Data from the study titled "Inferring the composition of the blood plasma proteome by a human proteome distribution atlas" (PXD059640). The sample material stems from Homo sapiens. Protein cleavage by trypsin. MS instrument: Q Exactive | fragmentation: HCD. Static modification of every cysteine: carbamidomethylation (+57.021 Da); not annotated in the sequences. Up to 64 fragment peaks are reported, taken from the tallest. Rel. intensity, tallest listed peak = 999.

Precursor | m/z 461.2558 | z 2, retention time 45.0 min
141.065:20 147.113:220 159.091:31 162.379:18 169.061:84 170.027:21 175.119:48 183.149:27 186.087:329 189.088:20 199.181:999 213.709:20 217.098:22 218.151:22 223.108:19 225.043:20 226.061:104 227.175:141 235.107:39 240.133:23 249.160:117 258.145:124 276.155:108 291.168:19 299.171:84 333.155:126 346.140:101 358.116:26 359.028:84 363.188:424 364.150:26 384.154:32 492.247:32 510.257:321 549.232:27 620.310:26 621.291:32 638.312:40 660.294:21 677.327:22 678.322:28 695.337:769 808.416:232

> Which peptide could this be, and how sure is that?
LLGQFSEK 0.99

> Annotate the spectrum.
a(2) (199.181) | y(6) (695.337) | y(3) (363.188) | GQ internal (186.087) | y(4) (510.257) | y(7) (808.416) | y(1) (147.113) | b(2) (227.175) | GQF internal (333.155) | y(2)-H2O (258.145) | y(2) (276.155) | FSE-H2O internal (346.140) | LGQ internal (299.171) | y(5) (638.312) | FS internal (235.107) | y(4)-H2O (492.247) | y(5)-NH3 (621.291) | y(5)-H2O (620.310) | FSE internal (364.150) | y(6)-H2O (677.327) | FS-H2O internal (217.098)

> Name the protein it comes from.
Biliverdin reductase A (BLVRA, P53004), residues 262 to 269.